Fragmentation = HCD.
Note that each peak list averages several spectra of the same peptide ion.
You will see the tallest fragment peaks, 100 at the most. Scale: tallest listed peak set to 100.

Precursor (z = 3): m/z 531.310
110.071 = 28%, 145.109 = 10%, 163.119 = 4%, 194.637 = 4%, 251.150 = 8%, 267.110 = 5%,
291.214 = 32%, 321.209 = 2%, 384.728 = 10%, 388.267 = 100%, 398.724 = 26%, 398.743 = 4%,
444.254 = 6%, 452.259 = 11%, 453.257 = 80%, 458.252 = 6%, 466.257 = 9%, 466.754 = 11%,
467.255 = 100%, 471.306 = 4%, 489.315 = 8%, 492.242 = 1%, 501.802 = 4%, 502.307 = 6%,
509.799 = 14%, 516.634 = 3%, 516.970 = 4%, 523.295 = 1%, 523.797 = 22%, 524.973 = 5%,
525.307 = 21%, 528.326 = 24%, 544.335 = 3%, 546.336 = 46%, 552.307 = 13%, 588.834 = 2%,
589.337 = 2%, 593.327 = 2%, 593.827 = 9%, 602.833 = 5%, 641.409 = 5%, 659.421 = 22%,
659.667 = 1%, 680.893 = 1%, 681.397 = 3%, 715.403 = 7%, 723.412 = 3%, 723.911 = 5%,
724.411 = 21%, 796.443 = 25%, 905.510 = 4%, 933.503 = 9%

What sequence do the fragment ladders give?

The precursor is at m/z 531.310, its charge is 3+, and its neutral mass is 1590.908 Da.

Take water plus a proton (19.018) as the start and read the y series from the C-terminus:
y1 291.214: +272.196 = K(+144.10)
y2 388.267: +97.053 = P
y3 489.315: +101.048 = T
y4 546.336: +57.021 = G
y5 659.421: +113.085 = L/I
Gap between the last y ion and the whole peptide (MH+): 932.49 = an unread stretch

b series | from N-terminus | start H+ (1.007):
b ion 796.443: +795.436 = an unread stretch
b ion 933.503: +137.060 = H

Reading, N- to C-terminus: <795.436>HLGTPK[iTRAQ4plex] (unresolved stretches are given as masses). L stands for leucine or isoleucine, which have the same mass.

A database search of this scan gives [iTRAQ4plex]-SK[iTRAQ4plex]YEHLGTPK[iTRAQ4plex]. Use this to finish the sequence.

The gap of 795.436 is [iTRAQ4plex]-SK[iTRAQ4plex]YE, calculated 795.437.
Peptide mass: 1590.910 Da (calculated).

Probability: 99%
Fragment assignments: b5(2+) = 467.255 | y2 = 388.267 | y4 = 546.336 | y1 = 291.214 | imm(H) = 110.071 | b4(2+) = 398.724 | b4 = 796.443 | y4-18 = 528.326 | y5 = 659.421 | b6(2+) = 523.797 | prec-18(3+) = 525.307 | b7(2+) = 552.307 | cleaved tag = 145.109 | b8-18(2+) = 593.827 | b5 = 933.503 | y3 = 489.315 | int HL = 251.150 | b5-18(2+) = 458.252 | y5-18 = 641.409 | int EH = 267.110 | b8(2+) = 602.833 | a5 = 905.510 | y2(2+) = 194.637 | y6(2+) = 398.743 | y3-18 = 471.306 | y5-18(2+) = 321.209 | y9(2+) = 680.893